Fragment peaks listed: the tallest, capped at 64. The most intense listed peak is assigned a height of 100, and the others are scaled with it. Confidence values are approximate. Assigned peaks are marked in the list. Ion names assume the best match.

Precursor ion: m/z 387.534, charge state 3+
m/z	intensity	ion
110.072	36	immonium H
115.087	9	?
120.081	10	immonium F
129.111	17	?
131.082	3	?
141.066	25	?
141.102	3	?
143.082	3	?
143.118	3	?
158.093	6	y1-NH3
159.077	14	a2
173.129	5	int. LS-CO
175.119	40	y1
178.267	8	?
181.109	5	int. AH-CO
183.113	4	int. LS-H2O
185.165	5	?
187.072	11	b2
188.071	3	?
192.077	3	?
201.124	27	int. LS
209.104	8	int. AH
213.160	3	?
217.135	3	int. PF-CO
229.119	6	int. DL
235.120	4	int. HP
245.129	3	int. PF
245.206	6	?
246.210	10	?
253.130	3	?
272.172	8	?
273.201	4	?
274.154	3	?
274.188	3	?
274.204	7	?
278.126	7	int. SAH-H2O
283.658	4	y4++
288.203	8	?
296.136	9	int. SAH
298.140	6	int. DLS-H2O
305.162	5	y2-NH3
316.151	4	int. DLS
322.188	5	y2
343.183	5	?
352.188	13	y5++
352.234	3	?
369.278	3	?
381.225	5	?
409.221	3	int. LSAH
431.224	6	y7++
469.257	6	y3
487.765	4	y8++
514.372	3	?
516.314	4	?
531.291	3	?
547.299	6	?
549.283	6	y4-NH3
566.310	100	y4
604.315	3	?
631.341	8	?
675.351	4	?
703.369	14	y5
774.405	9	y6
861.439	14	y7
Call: ADLSAHPFFR
Confidence: confident
PTMs: none
Formula: C54H77N15O14
Calculated mass: 1159.5774 Da
Explained intensity: 68%
Species: Rhizobium etli
Neutral mass: 1159.580 Da

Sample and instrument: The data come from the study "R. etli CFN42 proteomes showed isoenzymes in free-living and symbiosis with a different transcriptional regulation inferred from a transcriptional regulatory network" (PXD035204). The sample originates from Rhizobium etli CFN 42. Comparative proteomics of Rhizobium etli CFN42 grown free-living for 6 h in ammonium-succinate minimal medium versus bacteroids isolated from Phaseolus vulgaris nodules at 18 days post-inoculation. Protein profiles were used to identify condition-specific isoenzymes and to infer transcriptional regulatory networks for each state. The sample: strain: CFN42; material: free-living cells; setting: free-living culture; time: 6 h growth; medium: minimal medium with ammonium chloride and succinate. Digestion: trypsin. MS/MS on LTQ, fragmentation by HCD.